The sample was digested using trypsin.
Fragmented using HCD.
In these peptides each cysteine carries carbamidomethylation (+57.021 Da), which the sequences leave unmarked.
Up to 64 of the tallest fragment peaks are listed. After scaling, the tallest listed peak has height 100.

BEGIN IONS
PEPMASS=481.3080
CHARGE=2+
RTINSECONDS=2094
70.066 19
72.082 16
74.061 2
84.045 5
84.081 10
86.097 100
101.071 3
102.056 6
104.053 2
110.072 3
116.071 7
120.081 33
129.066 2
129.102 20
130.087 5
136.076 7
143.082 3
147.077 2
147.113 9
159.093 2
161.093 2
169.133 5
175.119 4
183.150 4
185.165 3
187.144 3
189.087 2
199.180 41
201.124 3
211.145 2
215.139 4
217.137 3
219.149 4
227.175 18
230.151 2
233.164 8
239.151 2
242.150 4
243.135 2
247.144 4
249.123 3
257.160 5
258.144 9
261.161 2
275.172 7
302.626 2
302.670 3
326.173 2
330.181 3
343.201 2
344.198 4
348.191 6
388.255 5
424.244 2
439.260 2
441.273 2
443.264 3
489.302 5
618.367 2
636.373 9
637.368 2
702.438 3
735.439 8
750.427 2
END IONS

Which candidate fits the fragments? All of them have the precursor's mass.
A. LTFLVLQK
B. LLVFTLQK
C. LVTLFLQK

B, peptide LLVFTLQK. Per candidate, the matched b and y ions number 4 for A, 7 for B and 3 for C.

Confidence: very high, 99%
Assignments:
- 72.082: imm(V)
- 74.061: imm(T)
- 84.045: imm(Q-NH3)
- 84.081: imm(K-NH3)
- 86.097: imm(L/I)
- 101.071: imm(Q)
- 120.081: imm(F)
- 129.102: y1-H2O+
- 130.087: y1-NH3+
- 147.113: y1+
- 187.144: internal-TL-CO
- 199.180: a2+
- 215.139: internal-TL
- 219.149: internal-VF-CO
- 227.175: b2+
- 242.150: internal-LQ
- 247.144: internal-VF
- 249.123: internal-FT
- 257.160: y2-H2O+
- 258.144: y2-NH3+
- 275.172: y2+
- 330.181: internal-VFT-H2O
- 348.191: internal-VFT
- 388.255: y3+
- 489.302: y4+
- 618.367: y5-H2O+
- 636.373: y5+
- 735.439: y6+